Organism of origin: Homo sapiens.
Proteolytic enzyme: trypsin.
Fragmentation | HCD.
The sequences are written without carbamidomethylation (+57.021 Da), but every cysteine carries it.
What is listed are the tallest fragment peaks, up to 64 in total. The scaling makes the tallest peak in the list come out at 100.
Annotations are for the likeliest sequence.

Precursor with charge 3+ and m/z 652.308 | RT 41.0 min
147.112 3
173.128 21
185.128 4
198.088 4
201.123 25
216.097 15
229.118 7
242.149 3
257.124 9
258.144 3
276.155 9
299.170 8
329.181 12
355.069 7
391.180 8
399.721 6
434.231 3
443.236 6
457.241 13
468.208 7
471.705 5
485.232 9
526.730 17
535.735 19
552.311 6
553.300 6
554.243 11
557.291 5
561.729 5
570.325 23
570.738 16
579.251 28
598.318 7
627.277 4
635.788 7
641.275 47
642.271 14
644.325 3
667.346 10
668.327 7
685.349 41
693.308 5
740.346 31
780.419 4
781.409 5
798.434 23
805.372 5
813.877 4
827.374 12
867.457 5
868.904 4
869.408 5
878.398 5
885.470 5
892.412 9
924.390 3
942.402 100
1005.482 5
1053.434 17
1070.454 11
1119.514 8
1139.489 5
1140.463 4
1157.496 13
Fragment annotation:
- y8, 942.40
- y5, 641.28
- b6, 685.35
- y6, 740.35
- y10++, 579.25
- b2, 201.12
- b5, 570.33
- b7, 798.43
- a2, 173.13
- y9++, 535.74
- y9-NH3, 1053.43
- y9-H2O++, 526.73
- y10-NH3++, 570.74
- internal SQ, 216.10
- b4, 457.24
- y10, 1157.50
- b3, 329.18
- y7, 827.37
- y4, 554.24
- y9, 1070.45
- b6-H2O, 667.35
- internal QQ, 257.12
- y2, 276.16
- internal QQLD, 485.23
- y3, 391.18
- internal LD, 229.12
- b6-NH3, 668.33
- y11++, 635.79
- b5-NH3, 553.30
- b5-H2O, 552.31
- y8++, 471.71
- y15-H2O++ 13C, 869.41
- b8, 885.47
- b8-H2O, 867.46
- b7-NH3, 781.41
- y12++, 693.31
- y14-NH3++, 805.37
- y10-H2O, 1139.49
- y15-H2O++, 868.90
- y14++, 813.88
- b7-H2O, 780.42
- y10-NH3, 1140.46
- y11-NH3++, 627.28
- internal SQ-H2O, 198.09
- y2-H2O, 258.14
- y1, 147.11
- internal LQ, 242.15
- y8-H2O, 924.39
First choice: SLQQLDISQN(deam)SVSYDEK
Probability correct: 99%
Formula: C82H131N21O34
Theoretical neutral mass: 1953.9167 Da
Intensity explained: 87%
Cleavages seen: 15 of 16
Protein: Toll-like receptor 1 (TLR1, Q15399)
Organism: Homo sapiens
Measured neutral mass: 1953.902 Da
Residues whose order the peaks leave open: S1-L2